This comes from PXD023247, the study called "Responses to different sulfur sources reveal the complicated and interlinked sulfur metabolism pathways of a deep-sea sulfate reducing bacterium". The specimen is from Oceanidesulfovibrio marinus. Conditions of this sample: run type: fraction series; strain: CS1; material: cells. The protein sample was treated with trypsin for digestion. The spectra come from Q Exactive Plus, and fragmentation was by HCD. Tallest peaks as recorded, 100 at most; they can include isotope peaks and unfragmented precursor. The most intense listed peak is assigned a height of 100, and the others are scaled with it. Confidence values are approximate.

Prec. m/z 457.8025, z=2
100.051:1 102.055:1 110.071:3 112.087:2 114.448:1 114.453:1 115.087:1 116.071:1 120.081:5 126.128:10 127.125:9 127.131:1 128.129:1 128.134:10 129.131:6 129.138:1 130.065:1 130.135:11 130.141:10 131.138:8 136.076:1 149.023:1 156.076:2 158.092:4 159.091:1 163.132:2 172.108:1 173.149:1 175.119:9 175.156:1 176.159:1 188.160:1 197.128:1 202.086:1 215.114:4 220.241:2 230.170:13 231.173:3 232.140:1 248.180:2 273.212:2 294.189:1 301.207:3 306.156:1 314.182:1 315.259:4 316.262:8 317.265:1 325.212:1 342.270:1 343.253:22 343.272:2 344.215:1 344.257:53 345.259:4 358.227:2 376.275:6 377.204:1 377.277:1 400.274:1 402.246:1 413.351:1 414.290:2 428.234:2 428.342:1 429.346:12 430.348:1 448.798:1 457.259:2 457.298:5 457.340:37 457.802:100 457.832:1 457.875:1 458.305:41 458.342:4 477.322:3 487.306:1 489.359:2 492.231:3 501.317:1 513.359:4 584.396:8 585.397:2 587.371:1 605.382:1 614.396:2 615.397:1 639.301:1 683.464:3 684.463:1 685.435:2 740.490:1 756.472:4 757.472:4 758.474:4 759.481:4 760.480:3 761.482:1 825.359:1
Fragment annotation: y1 +R at 175.119, y2 +G at 232.140, y4 +AV at 402.246, y5 +V at 501.317, y6 +L at 614.396, b1 +(tmt)-A at 301.207, b2 +L at 414.290, b3 +V at 513.359, b4 +A at 584.396, b5 +V at 683.464, b6 +G at 740.490, y1-NH3 at 158.092, y2-NH3 at 215.114, y3-NH3 at 314.182, a1 at 273.212, p-H2O 2+ at 448.798, p 2+ at 457.802, Imm-R-NH3 at 112.087, intact tag at 230.170, tag reporter at 126.128, tag reporter at 127.125, tag reporter at 127.131, tag reporter at 128.129, tag reporter at 128.134, tag reporter at 129.131, tag reporter at 129.138, tag reporter at 130.135, tag reporter at 130.141, tag reporter at 131.138, intact tag M+1 at 231.173, p 2+ M+1 at 458.305, b4 M+1 at 585.397, y6 M+1 at 615.397, b5 M+1 at 684.463
Proposed sequence: (tmt)-ALVAVGR, near certain, 99%
Formula: C38[13C]4H76N11[15N]O10
Explained intensity: 54%
Backbone bonds with an ion: 6 of 6
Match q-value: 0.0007
Observed mass: 913.590 Da
Stretches of unproven order: none